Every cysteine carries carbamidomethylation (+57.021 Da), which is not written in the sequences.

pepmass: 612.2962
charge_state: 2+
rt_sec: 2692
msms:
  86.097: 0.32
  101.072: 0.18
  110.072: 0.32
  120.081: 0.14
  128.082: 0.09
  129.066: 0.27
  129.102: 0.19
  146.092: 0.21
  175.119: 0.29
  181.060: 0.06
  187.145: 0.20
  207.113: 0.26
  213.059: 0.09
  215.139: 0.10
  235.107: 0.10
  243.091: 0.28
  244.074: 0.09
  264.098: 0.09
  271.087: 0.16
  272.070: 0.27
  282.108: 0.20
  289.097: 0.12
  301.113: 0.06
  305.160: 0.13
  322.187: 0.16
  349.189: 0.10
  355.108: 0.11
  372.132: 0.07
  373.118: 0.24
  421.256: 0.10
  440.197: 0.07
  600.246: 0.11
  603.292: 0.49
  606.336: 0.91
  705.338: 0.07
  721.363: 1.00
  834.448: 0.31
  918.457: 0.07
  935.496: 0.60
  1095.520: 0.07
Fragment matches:
175.119 → y1+ +R
322.187 → y2+ +F
421.256 → y3+ +V
606.336 → y5+ +GQ
721.363 → y6+ +D
834.448 → y7+ +I
935.496 → y8+ +T
1095.520 → y9+ +C
289.097 → b2+ +QC
305.160 → y2-NH3+
271.087 → b2-H2O+
272.070 → b2-NH3+
372.132 → b3-H2O+
373.118 → b3-NH3+
600.246 → b5-H2O+
101.072 → a1+
603.292 → parent-H2O++
187.145 → internal-TI-CO
215.139 → internal-TI
301.113 → internal-DGQ
86.097 → imm(L/I)
120.081 → imm(F)
ID: QCTIDGQVFR (prob. 99%)
Formula: C51H82N16O17S; Monoisotopic mass: 1222.5765 Da; Matched intensity: 69%; Backbone bonds with an ion: 8 of 9; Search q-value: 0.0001; Protein: Uncharacterized protein (DPMN_031324, A0A9D4RH80); Taxon: Dreissena polymorpha; Residues the ladder does not order: G6-Q7

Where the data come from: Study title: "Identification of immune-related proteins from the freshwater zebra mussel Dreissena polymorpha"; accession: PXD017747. The specimen is from Dreissena polymorpha. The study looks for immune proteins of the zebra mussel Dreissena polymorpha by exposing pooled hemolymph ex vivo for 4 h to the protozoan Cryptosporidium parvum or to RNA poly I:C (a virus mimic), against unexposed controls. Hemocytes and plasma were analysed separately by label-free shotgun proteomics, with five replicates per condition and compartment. Digestion was done with trypsin. Spectra were acquired on Q Exactive HF.